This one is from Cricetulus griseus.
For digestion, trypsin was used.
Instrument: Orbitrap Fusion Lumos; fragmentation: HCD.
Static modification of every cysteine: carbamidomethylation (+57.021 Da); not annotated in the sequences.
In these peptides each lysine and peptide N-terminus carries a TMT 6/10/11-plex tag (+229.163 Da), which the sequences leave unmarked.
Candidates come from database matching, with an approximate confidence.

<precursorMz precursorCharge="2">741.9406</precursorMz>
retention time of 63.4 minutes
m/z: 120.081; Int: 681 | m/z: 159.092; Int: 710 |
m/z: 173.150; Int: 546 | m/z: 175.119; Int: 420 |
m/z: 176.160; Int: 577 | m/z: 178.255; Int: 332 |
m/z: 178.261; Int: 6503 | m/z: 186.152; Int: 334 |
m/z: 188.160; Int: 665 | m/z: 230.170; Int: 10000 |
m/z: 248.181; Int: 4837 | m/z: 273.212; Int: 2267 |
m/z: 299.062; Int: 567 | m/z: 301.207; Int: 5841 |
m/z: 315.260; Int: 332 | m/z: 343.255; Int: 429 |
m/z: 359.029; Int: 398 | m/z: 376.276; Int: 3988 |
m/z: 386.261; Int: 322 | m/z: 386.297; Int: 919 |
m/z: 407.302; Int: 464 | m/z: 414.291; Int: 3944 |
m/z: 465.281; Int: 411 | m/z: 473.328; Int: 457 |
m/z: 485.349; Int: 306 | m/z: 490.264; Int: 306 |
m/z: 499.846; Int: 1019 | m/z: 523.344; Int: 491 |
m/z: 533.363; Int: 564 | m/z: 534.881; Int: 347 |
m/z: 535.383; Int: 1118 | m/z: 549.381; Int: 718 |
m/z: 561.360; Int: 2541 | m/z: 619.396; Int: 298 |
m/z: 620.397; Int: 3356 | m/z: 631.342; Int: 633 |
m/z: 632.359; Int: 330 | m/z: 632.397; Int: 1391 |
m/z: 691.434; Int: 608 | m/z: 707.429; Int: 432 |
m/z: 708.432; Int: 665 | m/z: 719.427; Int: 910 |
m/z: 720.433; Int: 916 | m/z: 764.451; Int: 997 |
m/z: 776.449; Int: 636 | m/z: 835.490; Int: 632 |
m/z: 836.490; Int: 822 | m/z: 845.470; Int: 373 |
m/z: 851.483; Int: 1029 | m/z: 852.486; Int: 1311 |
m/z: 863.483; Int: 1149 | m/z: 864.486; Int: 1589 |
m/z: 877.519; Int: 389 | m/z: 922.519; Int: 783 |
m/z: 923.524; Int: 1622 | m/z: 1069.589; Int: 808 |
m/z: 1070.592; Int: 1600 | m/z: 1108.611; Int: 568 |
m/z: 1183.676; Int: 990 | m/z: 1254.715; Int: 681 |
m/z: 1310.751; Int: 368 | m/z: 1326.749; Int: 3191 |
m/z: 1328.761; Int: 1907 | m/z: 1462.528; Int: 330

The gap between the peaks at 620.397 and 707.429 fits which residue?
Gap: 87.032 | Match: serine (S) | Residue mass: 87.032

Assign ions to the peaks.
120.081 is imm F | 230.170 is cleaved tag | 273.212 is a1 | 301.207 is b1 | 376.276 is y1 | 386.297 is a2 | 414.291 is b2 | 523.344 is y2 | 533.363 is a3 | 561.360 is b3 | 620.397 is y3 | 632.397 is b4 | 691.434 is a5 | 707.429 is y4 | 719.427 is b5 | 764.451 is y5 | 776.449 is b6 | 835.490 is a7 | 845.470 is b7-H2O | 851.483 is y6 | 863.483 is b7 | 922.519 is y7 | 1069.589 is y8

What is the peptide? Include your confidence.
AIFASGSPFK, 99%

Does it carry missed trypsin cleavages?
None.

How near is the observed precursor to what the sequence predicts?
By calculation the m/z is 741.9397, which means an error of +1.2 ppm.

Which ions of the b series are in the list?
b1, b2, b3, b4, b5, b6 and b7.

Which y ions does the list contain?
y1, y2, y3, y4, y5, y6, y7 and y8.